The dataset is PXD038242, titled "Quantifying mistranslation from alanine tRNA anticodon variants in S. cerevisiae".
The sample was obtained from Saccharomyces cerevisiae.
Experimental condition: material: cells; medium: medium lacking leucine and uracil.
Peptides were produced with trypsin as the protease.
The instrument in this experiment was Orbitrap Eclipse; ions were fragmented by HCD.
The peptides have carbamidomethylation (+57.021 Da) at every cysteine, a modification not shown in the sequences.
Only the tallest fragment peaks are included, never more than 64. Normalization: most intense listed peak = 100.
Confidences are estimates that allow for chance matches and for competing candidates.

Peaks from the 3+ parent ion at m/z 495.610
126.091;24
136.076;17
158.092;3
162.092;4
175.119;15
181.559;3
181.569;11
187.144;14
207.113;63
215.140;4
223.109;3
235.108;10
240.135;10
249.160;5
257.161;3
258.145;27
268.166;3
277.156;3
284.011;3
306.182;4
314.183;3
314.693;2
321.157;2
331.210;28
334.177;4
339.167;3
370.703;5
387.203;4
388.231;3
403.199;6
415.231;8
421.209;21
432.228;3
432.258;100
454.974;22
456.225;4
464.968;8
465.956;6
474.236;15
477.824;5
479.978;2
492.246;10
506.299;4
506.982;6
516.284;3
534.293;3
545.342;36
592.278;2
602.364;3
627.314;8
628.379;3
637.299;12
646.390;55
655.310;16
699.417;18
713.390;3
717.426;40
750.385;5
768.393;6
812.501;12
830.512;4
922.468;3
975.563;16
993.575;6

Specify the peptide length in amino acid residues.
It contains 13 residues.

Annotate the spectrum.
126.091 immonium K(ac)-NH3 | 136.076 immonium Y | 158.092 y(1)-NH3 | 175.119 y(1) | 187.144 internal-TI-CO | 207.113 a(2) | 215.140 internal-TI | 235.108 b(2) | 240.135 internal-SK[Acetyl]-H2O | 249.160 internal-YI-CO | 257.161 y(2)-NH3 | 258.145 internal-SK[Acetyl] | 277.156 internal-YI | 306.182 internal-K[Acetyl]Y-CO | 314.183 y(3)-NH3 | 314.693 y(6)-H2O^2 | 331.210 y(3) | 334.177 internal-K[Acetyl]Y | 403.199 internal-SK[Acetyl]Y-H2O | 415.231 y(4)-NH3 | 421.209 internal-SK[Acetyl]Y | 432.258 y(4) | 474.236 b(4)-H2O | 492.246 b(4) | 534.293 internal-SK[Acetyl]YI | 545.342 y(5) | 627.314 a(5) | 628.379 y(6)-H2O | 637.299 b(5)-H2O | 646.390 y(6) | 655.310 b(5) | 699.417 y(7)-H2O | 717.426 y(7) | 750.385 b(6)-H2O | 768.393 b(6) | 812.501 y(8)-H2O | 830.512 y(8) | 922.468 b(8)-H2O | 975.563 y(9)-H2O | 993.575 y(9)

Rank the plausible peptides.
#1 SFSK[Acetyl]YIATITGVR, probability 98%

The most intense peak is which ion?
The peak at m/z 432.258 is assigned to y(4), which represents the last 4 residues (TGVR), charge 1+.